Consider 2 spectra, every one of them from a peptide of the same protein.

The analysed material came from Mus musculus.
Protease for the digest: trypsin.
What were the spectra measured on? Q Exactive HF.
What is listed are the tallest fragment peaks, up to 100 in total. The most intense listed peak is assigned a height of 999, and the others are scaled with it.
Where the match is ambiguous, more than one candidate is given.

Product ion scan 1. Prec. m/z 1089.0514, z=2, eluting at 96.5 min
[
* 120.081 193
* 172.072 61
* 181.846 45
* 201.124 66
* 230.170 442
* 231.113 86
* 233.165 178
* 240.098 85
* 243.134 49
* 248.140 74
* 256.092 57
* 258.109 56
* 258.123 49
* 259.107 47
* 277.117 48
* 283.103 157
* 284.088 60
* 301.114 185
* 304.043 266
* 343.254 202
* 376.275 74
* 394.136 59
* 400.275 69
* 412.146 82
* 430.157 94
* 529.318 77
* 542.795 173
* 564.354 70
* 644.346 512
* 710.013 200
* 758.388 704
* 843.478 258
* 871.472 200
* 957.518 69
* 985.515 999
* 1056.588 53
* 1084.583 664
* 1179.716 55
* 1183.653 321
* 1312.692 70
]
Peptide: [+229.1629]-LGEDNINVVEGNEQFISA
Posterior probability: 99%
Fragment matches: 120.081 (imm F); 172.072 (internal-GN); 201.124 (internal-IS); 230.170 (cleaved tag); 240.098 (internal-EQ-H2O); 258.109 (internal-EQ); 283.103 (internal-EGN-H2O); 301.114 (internal-EGN); 343.254 (b1); 400.275 (b2); 430.157 (internal-EGNE); 529.318 (b3); 644.346 (b4); 758.388 (b5); 843.478 (a6); 871.472 (b6); 957.518 (a7); 985.515 (b7); 1056.588 (a8); 1084.583 (b8); 1183.653 (b9); 1312.692 (b10)

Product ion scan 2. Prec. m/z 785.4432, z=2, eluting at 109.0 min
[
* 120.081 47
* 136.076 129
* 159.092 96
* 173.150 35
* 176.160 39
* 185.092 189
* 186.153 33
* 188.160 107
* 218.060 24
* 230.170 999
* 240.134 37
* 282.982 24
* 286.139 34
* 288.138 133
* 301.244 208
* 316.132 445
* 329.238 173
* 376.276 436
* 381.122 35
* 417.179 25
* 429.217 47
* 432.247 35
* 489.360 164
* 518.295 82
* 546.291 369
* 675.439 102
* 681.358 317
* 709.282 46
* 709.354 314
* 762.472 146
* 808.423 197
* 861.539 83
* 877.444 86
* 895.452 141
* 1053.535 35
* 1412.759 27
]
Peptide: [+229.1629]-VCNYVSWIK[+229.1629]
Posterior probability: 99%
Fragment matches: 136.076 (imm Y); 159.092 (imm W); 218.060 (internal-CN); 230.170 (cleaved tag); 301.244 (a1); 329.238 (b1); 376.276 (y1); 381.122 (internal-CNY); 432.247 (b2); 489.360 (y2); 518.295 (a3); 546.291 (b3); 675.439 (y3); 681.358 (a4); 709.354 (b4); 762.472 (y4); 808.423 (b5); 861.539 (y5); 877.444 (b6-H2O); 895.452 (b6)

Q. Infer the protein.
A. Serine protease 1 (PRSS1, P00760, Bos taurus).

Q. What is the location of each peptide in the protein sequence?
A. LGEDNINVVEGNEQFISA (73-90), VCNYVSWIK (232-240).

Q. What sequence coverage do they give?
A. 11% coverage, from 27 of 246 residues.